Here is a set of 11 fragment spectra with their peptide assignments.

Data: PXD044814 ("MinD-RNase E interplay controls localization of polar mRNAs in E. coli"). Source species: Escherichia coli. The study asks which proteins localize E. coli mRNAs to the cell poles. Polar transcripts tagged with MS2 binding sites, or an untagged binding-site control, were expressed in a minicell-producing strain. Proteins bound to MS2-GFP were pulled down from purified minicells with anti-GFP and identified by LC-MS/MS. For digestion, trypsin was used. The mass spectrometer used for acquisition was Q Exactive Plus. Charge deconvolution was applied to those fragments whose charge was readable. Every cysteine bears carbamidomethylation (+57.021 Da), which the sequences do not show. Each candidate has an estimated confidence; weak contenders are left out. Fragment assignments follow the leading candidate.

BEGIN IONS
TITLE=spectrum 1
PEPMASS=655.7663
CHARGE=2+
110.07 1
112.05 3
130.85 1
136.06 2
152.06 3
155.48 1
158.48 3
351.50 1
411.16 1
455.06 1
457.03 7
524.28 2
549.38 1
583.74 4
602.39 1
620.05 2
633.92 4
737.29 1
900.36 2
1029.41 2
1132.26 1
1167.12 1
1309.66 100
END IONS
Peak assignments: y7 (900.36), y8 (1029.41), y9++ (583.74), b4 (411.16), immonium H (110.07)
Proposed peptide: GSHEYCDVMGR (90%)
Backbone bonds with an ion: 3 of 10; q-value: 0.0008

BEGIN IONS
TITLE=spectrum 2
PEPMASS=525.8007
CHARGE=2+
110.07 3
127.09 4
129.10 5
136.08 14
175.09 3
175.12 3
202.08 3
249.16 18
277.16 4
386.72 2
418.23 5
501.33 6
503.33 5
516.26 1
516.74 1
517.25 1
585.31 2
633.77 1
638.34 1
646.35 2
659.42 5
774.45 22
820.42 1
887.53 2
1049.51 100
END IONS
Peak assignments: y4 (503.33), y6 (659.42), y7 (774.45), y8 (887.53), b2 (277.16), y1-H2O (129.10), a2 (249.16), immonium Y (136.08)
Proposed peptide: YLDGVTVRK (99%)
Backbone bonds with an ion: 4 of 8; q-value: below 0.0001

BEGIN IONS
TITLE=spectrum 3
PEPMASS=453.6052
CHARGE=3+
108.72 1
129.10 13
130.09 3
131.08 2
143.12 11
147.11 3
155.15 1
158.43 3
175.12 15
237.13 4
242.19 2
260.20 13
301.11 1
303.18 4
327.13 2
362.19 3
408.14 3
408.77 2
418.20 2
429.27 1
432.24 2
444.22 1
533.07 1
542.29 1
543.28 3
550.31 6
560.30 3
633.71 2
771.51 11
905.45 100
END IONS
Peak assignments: y1 (147.11), y2 (260.20), y4 (432.24), y5 (560.30), b11++ (550.31), y1-H2O (129.10), y1-NH3 (130.09), y2-H2O (242.19), y5-H2O (542.29), y5-NH3 (543.28), a2 (143.12), int. QGD (301.11)
Proposed peptide: GLKKGTTLQGDLK (90%)
Backbone bonds with an ion: 4 of 12; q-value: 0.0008

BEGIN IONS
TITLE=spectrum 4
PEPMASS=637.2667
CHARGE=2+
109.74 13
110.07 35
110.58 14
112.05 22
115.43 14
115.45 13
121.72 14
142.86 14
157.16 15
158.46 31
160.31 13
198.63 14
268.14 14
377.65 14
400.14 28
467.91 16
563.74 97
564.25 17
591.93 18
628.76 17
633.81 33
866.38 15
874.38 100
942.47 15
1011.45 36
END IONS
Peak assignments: y3 (400.14), b7 (874.38), b8 (1011.45), b9++ (563.74), parent-NH3++ (628.76), immonium H (110.07)
Proposed peptide: RAMAWEEHDE (90%)
Backbone bonds with an ion: 3 of 9; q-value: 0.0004

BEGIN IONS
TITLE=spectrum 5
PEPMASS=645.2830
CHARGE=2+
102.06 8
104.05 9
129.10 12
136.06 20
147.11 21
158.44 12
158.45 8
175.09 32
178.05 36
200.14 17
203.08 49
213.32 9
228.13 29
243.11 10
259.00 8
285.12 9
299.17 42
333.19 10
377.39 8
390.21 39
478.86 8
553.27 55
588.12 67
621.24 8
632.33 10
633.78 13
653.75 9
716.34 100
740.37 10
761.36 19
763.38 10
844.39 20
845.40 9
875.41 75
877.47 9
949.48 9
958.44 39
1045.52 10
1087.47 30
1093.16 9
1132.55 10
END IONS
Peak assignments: y3 (333.19), y4 (390.21), y5 (553.27), y6 (716.34), y8 (958.44), y9 (1087.47), b2 (203.08), a2 (175.09), int. NQ (243.11), immonium E (102.06), immonium M (104.05)
Proposed peptide: MAENQYYGTGR (99%)
Backbone bonds with an ion: 6 of 10; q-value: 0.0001

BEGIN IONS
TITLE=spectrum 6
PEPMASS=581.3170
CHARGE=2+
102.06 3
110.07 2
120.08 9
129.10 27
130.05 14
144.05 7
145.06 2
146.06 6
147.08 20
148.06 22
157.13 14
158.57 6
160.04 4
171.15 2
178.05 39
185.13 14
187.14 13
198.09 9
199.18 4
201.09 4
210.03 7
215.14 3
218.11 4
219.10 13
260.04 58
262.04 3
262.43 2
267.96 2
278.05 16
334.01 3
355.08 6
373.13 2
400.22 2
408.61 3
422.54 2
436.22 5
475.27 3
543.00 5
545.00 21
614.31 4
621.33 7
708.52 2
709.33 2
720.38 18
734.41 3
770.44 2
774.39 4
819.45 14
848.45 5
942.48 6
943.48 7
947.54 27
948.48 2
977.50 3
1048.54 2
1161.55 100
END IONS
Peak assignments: y1 (147.08), y2 (218.11), y6 (621.33), y7 (734.41), y8 (848.45), y9 (977.50), y10 (1048.54), b2 (185.13), y1-NH3 (130.05), y2-NH3 (201.09), b7-NH3++ (400.22), a2 (157.13), immonium E (102.06), immonium F (120.08)
Proposed peptide: IAENIKFGAAQ (99%)
Backbone bonds with an ion: 7 of 10; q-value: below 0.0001

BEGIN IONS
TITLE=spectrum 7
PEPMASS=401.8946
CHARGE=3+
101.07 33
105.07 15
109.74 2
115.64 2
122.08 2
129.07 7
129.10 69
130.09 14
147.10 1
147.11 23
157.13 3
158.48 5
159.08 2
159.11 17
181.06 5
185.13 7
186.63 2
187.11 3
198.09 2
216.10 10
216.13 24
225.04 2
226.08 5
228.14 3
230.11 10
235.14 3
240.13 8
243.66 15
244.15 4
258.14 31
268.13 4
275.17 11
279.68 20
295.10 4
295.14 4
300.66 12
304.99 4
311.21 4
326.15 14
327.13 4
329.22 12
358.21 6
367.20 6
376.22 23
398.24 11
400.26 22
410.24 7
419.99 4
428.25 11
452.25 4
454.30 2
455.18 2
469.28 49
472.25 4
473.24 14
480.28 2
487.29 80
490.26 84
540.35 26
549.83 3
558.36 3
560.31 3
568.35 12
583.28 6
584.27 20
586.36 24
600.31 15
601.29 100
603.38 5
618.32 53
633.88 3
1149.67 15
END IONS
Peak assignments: y1 (147.11), y2 (275.17), y3 (376.22), y4 (490.26), y5 (618.32), b2 (216.13), b3 (329.22), b4 (400.26), b5 (487.29), b6 (586.36), y1-H2O (129.10), y1-NH3 (130.09), y2-NH3 (258.14), y3-H2O (358.21), y4-H2O (472.25), y4-NH3 (473.24), y5-H2O (600.31), y5-NH3 (601.29), y5-H2O++ (300.66), b3-H2O (311.21), b5-H2O (469.28), b5-H2O++ (235.14), b6-H2O (568.35), a6 (558.36), int. IA-CO (157.13), int. AS (159.08), int. SV-CO (159.11), int. IA (185.13), int. SV (187.11), int. NT-H2O (198.09), int. NT (216.10), int. VQ (228.14), int. TQ (230.11), immonium Q (101.07)
Proposed peptide: SKIASVQNTQK (99%)
Backbone bonds with an ion: 9 of 10; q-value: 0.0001

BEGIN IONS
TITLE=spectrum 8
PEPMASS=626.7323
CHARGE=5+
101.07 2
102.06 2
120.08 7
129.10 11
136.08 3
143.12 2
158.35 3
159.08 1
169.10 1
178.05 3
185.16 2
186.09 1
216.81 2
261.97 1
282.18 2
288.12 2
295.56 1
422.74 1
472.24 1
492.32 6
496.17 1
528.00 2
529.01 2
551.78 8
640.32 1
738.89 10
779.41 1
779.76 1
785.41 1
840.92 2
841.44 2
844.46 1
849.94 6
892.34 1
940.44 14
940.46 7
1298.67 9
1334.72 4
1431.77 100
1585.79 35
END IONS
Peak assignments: y4 (472.24), y8 (940.46), y12 (1334.72), y13 (1431.77), b2++ (129.10), b10++ (551.78), b12 (1298.67), b15 (1585.79), b16++ (849.94), b16-NH3++ (841.44), int. TG (159.08), int. PA (169.10), int. QG (186.09), int. PAL (282.18), int. TGE (288.12), int. PPALL (492.32), immonium Q (101.07), immonium E (102.06)
Proposed peptide: KKEGMELTQGPVTGELPPALLPIEEHGMK (90%)
Backbone bonds with an ion: 8 of 28; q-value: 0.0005

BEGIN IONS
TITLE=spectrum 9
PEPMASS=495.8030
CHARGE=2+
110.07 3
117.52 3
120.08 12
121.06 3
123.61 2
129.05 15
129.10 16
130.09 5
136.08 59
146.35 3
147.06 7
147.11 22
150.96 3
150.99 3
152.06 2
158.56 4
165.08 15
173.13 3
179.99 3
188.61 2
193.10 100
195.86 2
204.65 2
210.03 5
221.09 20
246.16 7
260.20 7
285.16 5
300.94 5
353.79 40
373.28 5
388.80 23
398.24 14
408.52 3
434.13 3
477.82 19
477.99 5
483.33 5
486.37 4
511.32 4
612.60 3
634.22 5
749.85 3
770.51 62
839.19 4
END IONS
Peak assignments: y1 (147.11), y2 (260.20), y3 (373.28), y4 (486.37), y7 (770.51), b2 (221.09), y1-H2O (129.10), y1-NH3 (130.09), a2 (193.10), int. GNL (285.16), int. GNLI (398.24), immonium Y (136.08)
Proposed peptide: GYGNLIIIK (99%)
Backbone bonds with an ion: 5 of 8; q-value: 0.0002

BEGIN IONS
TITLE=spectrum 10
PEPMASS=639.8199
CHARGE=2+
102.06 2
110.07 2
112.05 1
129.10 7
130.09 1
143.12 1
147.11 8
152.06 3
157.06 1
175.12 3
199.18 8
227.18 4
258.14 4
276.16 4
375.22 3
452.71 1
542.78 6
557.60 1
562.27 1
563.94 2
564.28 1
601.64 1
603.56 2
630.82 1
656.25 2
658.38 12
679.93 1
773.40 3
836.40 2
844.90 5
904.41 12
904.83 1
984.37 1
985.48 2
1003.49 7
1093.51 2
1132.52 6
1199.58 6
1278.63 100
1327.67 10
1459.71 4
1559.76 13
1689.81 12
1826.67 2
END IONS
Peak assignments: y1 (147.11), y2 (276.16), y3 (375.22), b8 (904.41), b8++ (452.71), b9 (1003.49), b10 (1132.52), y1-H2O (129.10), y1-NH3 (130.09), y2-H2O (258.14), a2 (143.12), parent-H2O++ (630.82), parent (1278.63), immonium E (102.06)
Proposed peptide: GIREFGEDVEK (90%)
Backbone bonds with an ion: 3 of 10; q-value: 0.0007

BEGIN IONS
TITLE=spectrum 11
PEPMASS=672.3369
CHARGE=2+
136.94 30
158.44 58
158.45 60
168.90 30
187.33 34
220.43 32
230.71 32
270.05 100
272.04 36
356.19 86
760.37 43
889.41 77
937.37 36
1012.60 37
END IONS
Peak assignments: y6 (760.37), y7 (889.41), b3 (356.19)
Proposed peptide: LNQVEQSNQQR (90%)
Backbone bonds with an ion: 3 of 10; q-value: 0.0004